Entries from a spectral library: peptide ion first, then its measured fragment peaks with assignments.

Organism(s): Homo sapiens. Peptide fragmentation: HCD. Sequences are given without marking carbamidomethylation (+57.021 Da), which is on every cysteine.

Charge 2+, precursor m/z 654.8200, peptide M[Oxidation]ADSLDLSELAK
{127.087, 25}|{129.102, 22} = y1-H2O+|{130.086, 10} = y1-NH3+|{136.076, 12}|{147.113, 12} = y1+|{155.081, 11} = b2-CH4SO+
{159.091, 10}|{187.144, 23}|{191.085, 96} = a2+|{201.123, 8} = y2-NH3+|{218.150, 23} = y2+|{219.080, 74} = b2+
{256.002, 8}|{270.108, 10} = b3-CH4SO+|{280.013, 13}|{284.009, 75}|{298.141, 7}|{305.993, 9}
{313.025, 76}|{330.167, 6} = int LSE|{331.233, 22} = y3+|{334.106, 43} = b3+|{355.069, 12}|{356.071, 27}
{357.067, 10}|{361.028, 6}|{421.138, 21} = b4+|{453.962, 6}|{454.973, 28}|{460.279, 9} = y4+
{465.956, 10}|{478.974, 25}|{480.272, 6}|{480.961, 11}|{493.994, 6}|{496.985, 26}
{506.977, 8}|{509.994, 6}|{521.988, 24}|{530.699, 6}|{547.307, 37} = y5+|{549.600, 6}
{586.293, 22}|{597.292, 7}|{622.824, 70} = parent-CH4SO++|{645.820, 9} = parent-H2O++|{650.842, 7}|{660.390, 41} = y6+
{710.374, 7}|{742.304, 6}|{757.391, 7}|{775.420, 90} = y7+|{798.367, 24}|{875.406, 8}
{888.503, 42} = y8+|{975.538, 77} = y9+|{1076.397, 10}|{1090.570, 100} = y10+|{1097.531, 11}|{1147.257, 7}
{1161.608, 13} = y11+|{1171.593, 9}|{1172.594, 10}|{1309.222, 8}
ID confidence: high

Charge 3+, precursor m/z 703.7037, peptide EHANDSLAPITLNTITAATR
{101.072, 10}|{110.072, 27} = imm H|{120.081, 25}|{129.103, 21}|{130.065, 10}|{136.076, 22}
{147.113, 14}|{159.092, 24}|{175.119, 30} = y1+|{183.150, 50} = int PI-CO|{185.165, 11}|{187.145, 27} = int IT-CO
{201.124, 11} = int SL|{211.145, 27} = int PI|{213.160, 10}|{215.139, 21} = int IT|{216.099, 10} = int NT|{228.135, 9} = int LN
{229.076, 9}|{237.124, 17}|{242.150, 32}|{249.099, 9} = b2-H2O+|{255.150, 13}|{257.071, 20}
{263.139, 58}|{267.109, 17} = b2+|{272.176, 31}|{294.182, 49} = int PIT-H2O|{300.171, 13}|{311.172, 42} = int TLN-H2O
{312.192, 33} = int PIT|{329.183, 43} = int TLN|{338.146, 10} = b3+|{347.205, 12} = y3+|{396.261, 14}|{414.272, 10}
{418.242, 18} = y4+|{424.256, 36}|{442.267, 11} = int ITLN|{468.216, 11} = b9++|{519.290, 59} = y5+|{549.206, 9} = b5-H2O+
{632.374, 43} = y6+|{632.781, 9}|{636.238, 12} = b6-H2O+|{636.370, 13} = y12++|{654.248, 14} = b6+|{731.405, 12}
{733.421, 33} = y7+|{749.321, 18} = b7-H2O+|{767.333, 26} = b7+|{820.359, 20} = b8-H2O+|{829.456, 13} = y16++|{830.441, 18} = y8-NH3+
{838.370, 100} = b8+|{847.464, 69} = y8+|{960.551, 21} = y9+|{1018.549, 9}|{1019.545, 14}|{1044.576, 14} = y10-NH3+
{1061.596, 36} = y10+|{1105.575, 11}|{1106.578, 25}|{1271.736, 10} = y12+
ID confidence: high

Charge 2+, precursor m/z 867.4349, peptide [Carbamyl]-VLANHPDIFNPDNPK
{129.102, 28} = y1-H2O+|{136.076, 9}|{143.082, 22} = b1+|{147.113, 21} = y1+|{175.119, 11}|{213.087, 16} = int PD
{217.137, 23}|{219.113, 9}|{224.114, 13} = int NH-CO|{226.155, 21} = y2-H2O+|{244.166, 99} = y2+|{245.132, 22}
{248.161, 9}|{252.109, 12} = int NH|{256.166, 48} = b2+|{271.152, 13}|{276.135, 9}|{290.150, 25}
{299.171, 18} = int LAN|{326.171, 11} = int PDI|{327.130, 22} = int NPD|{327.203, 31} = b3+|{333.156, 18}|{341.182, 19} = y3-NH3+
{358.208, 27} = y3+|{389.219, 11}|{408.237, 10}|{436.232, 9} = int LANH|{444.201, 9}|{473.240, 9} = y4+
{488.213, 15}|{507.304, 15}|{533.286, 10}|{535.298, 15}|{550.309, 17} = a5+|{553.261, 14} = y5-NH3+
{570.289, 60} = y5+|{578.306, 23} = b5+|{586.273, 10}|{587.284, 14} = int PDIFN|{638.312, 10} = y11-H2O++|{647.319, 9} = y11++
{666.330, 11}|{667.346, 12}|{684.331, 17} = y6+|{750.395, 20}|{751.357, 12}|{768.379, 54}
{790.384, 13} = b7+|{799.371, 9}|{823.438, 26}|{824.442, 85}|{831.401, 15} = y7+|{845.931, 10}
{848.466, 10}|{849.415, 47}|{850.421, 100}|{903.470, 12} = b8+|{944.480, 12} = y8+|{1050.545, 10} = b9+
{1121.585, 10}|{1156.564, 73} = y10+|{1164.585, 21} = b10+|{1447.719, 9}
ID confidence: high